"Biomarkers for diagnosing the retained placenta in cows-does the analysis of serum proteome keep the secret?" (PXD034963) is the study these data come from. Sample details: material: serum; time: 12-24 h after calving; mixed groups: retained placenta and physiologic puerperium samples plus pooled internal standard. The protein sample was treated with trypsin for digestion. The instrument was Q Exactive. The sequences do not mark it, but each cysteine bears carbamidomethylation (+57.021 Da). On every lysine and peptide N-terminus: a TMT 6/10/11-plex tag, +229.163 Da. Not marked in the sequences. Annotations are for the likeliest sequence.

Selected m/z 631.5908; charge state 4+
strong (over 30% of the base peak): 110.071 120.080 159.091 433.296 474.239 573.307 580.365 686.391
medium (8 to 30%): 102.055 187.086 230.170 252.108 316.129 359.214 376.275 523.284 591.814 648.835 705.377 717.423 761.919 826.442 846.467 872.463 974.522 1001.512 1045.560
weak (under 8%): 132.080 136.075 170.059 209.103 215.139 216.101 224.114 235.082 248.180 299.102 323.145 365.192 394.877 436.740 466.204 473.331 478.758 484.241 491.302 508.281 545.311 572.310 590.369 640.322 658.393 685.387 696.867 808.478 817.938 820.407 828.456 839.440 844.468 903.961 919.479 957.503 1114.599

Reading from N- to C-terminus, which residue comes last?
K, lysine.

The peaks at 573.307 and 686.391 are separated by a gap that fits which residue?
The residue mass of leucine or isoleucine (L/I) is 113.084, which matches the gap of 113.084.

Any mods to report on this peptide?
No reportable modification.

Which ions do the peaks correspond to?
376.275 -> y1 +K, 433.296 -> y2 +G, 580.365 -> y3 +F, 717.423 -> y4 +H, 846.467 -> y5 +E, 974.522 -> y6 +Q, 1045.560 -> y7 +A, 523.284 -> y7²⁺, 591.814 -> y8²⁺ +H, 394.877 -> y8³⁺, 648.835 -> y9²⁺ +N, 705.377 -> y10²⁺ +L, 761.919 -> y11²⁺ +L, 508.281 -> y11³⁺, 826.442 -> y12²⁺ +E, 919.479 -> y13²⁺ +W, 359.214 -> b1 +E, 474.239 -> b2 +D, 573.307 -> b3 +V, 686.391 -> b4 +I, 872.463 -> b5 +W, 1001.512 -> b6 +E, 1114.599 -> b7 +L, 839.440 -> b12²⁺, 903.961 -> b13²⁺ +E, 828.456 -> y5-H2O, 957.503 -> y6-NH3, 478.758 -> y6-H2O²⁺, 640.322 -> y9-NH3²⁺, 696.867 -> y10-NH3²⁺, 545.311 -> a3, 658.393 -> a4, 209.103 -> HA internal, 224.114 -> NH-CO internal, 252.108 -> NH internal, 316.129 -> WE internal, 323.145 -> NHA internal, 365.192 -> LNH internal, 466.204 -> HAQE internal, 102.055 -> immonium E, 110.071 -> immonium H, 120.080 -> immonium F, 159.091 -> immonium W, 230.170 -> intact tag

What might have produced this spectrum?
EDVIWELLNHAQEHFGK (confident, 99%)